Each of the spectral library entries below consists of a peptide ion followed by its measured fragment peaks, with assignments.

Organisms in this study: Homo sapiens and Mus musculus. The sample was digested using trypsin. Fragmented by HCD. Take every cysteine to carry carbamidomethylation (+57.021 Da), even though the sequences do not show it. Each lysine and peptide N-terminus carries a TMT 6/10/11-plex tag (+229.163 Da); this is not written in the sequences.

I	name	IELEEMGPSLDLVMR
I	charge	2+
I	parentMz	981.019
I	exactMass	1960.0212
173.1491  33
174.0694  28
175.1186  290 y1
188.1592  41
230.1698  753 cleaved tag
289.1326  94 y2-NH3
301.2434  230
306.1584  37 y2
315.2591  219 a1
329.2383  411
343.2541  213 b1
372.2802  556
398.2593  128
401.2864  150
405.2268  29 y3
413.2019  65 int PSLD
444.3006  61 a2
454.1562  32
464.2368  313
470.2244  54
472.1673  61
472.2957  360 b2
518.3107  402 y4
557.3849  40 a3
585.3791  115 b3
603.3444  248
633.3391  31 y5
683.4219  28
686.4276  36 a4
703.3274  27
714.4209  177 b4
815.4643  51 a5
843.4615  233 b5
858.4348  36
872.4437  999
930.5021  40 y8
931.5006  49
948.5277  85
971.5034  32
972.5096  106 precursor-NH3 2+
974.5025  123 b6
987.5220  109 y9
1024.6184  83
1031.5229  114 b7
1032.5255  119 b7 isotope
1118.5610  65 y10
1119.5647  114
1247.6057  70 y11
1248.6067  108
1376.6406  48 y12
1377.6483  91
1443.7107  44 b11
1444.7096  128
1489.7418  35 y13
1490.7341  114
1498.7975  186
1557.8042  34
1567.8243  35
1601.7469  28 y14-NH3
1619.7704  174
1732.8440  59
1786.8684  40
1803.8933  98
1804.8876  173
How sure: confident

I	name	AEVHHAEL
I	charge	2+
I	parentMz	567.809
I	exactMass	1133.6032
110.0709  910 imm. H
173.0918  45 int AE-CO
173.1494  18
175.1186  48
176.1595  21
181.1080  89 int HA-CO
188.1591  24
201.0865  49 int AE
208.0717  21
209.1030  228 int HA
225.0978  95
230.1698  256 cleaved tag
237.0981  35
243.1337  30 y2-H2O
247.1300  26 int HH-CO
248.1803  289
258.0986  19
273.2122  29 a1
275.1241  37 int HH
301.2070  71 b1
319.6943  50
320.1350  77 int HAE-H2O
333.6917  65 b4 2+
338.1457  41 int HAE
354.1393  20
356.1559  27
365.2383  26
376.2753  55
380.2266  52
388.2240  204
393.2301  30
402.2216  233 b5 2+
402.2656  26
423.7427  28
430.2494  536 b2
437.7396  146 b6 2+
444.2502  266
450.2550  70
469.2402  75 y4
488.2650  21
489.7869  49
495.2667  22
501.3227  177 a3
502.2609  80 b7 2+
511.2681  31
528.3297  22
529.3174  738 b3
536.3456  26
536.8414  39
537.8201  20
539.3390  30
546.3438  29
547.3177  19
559.3233  52
622.3875  33
638.3812  308 a4
666.3755  999 b4
730.3704  34
733.3724  25
887.4908  52
910.5033  22
976.5344  30
977.5356  50
980.5424  42
How sure: confident

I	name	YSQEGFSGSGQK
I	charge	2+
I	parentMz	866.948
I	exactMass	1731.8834
120.0803  20 imm. F
173.1489  32
175.1557  31
176.1588  34
178.2996  20
186.1522  46
188.1588  62
216.0982  22 int SQ
229.1661  22
230.1693  999 cleaved tag
313.2391  19
365.2373  185 a1
376.2746  249 y1
393.2328  258 b1
404.2279  18
452.2687  51 a2
462.2541  18 b2-H2O
480.2642  157 b2
487.3084  30 y2-NH3
497.2905  32
504.3333  69 y2
548.2800  19
561.3542  132 y3
580.3275  81 a3
590.3130  19 b3-H2O
608.3229  150 b3
648.3866  92 y4
705.4086  140 y5
709.3697  110 a4
737.3641  192 b4
786.4677  21
792.4380  188 y6
794.3860  119 b5
857.9412  52 precursor-H2O 2+
858.4332  76 precursor-NH3 2+
885.5391  26
886.5536  20
913.4565  95 a6
939.5046  60 y7
941.4540  102 b6
996.5266  183 y8
1000.4885  36 a7
1028.4833  55 b7
1085.5002  39 b8
1107.5406  18
1125.5710  81 y9
1144.5554  24
1154.5165  19
1172.5416  39 b9
1229.5553  38 b10
1236.6100  18 y10-NH3
1246.5831  23
1253.6240  40 y10
1329.6273  27 a11
1340.6556  119 y11
1357.6183  42 b11
1375.6261  45
1503.7327  50
1557.7328  36
1558.7379  41
1560.7458  39
1561.7277  19
1574.7717  84
1575.7625  183
How sure: confident

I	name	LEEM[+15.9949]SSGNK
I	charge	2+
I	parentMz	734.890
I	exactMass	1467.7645
173.1485  24
175.1186  32
175.1560  16
186.1529  16
188.1591  33
230.1697  553 cleaved tag
248.1804  23
315.2588  81 a1
343.2540  114 b1
344.2116  21
376.2748  88 y1
444.3013  63 a2
472.2952  137 b2
490.3172  31 y2
515.3369  39
547.3385  78 y3
571.3387  24
573.3431  105 a3
601.3394  127 b3
605.3781  15
623.8541  18
634.3694  89 y4
659.8697  111
660.8302  22
662.8608  25
675.3950  21
680.8747  28
684.3723  52 b4-CH4SO
693.8854  17
694.3774  34
700.3877  28
702.8878  999 precursor-CH4SO 2+
706.3207  25
717.4009  27
718.4077  29
721.4001  75 y5
726.3951  16
727.3738  39
729.3727  43
771.4102  48 b5-CH4SO
776.3907  15
804.4395  79 y6-CH4SO
847.4650  15
858.4366  25 b6-CH4SO
880.5045  21
915.4594  32 b7-CH4SO
933.4803  60 y7-CH4SO
1001.5178  15
1029.4960  36 b8-CH4SO
1030.4841  26
1047.5065  34
1062.5192  94 y8-CH4SO
1175.6110  50
1229.6165  21
1230.6218  43
1232.6300  29
1239.6014  18
1246.6401  82
1247.6398  187
1250.6437  128
1296.6254  16
1311.6760  32
1313.7198  26
1314.6770  21
How sure: confident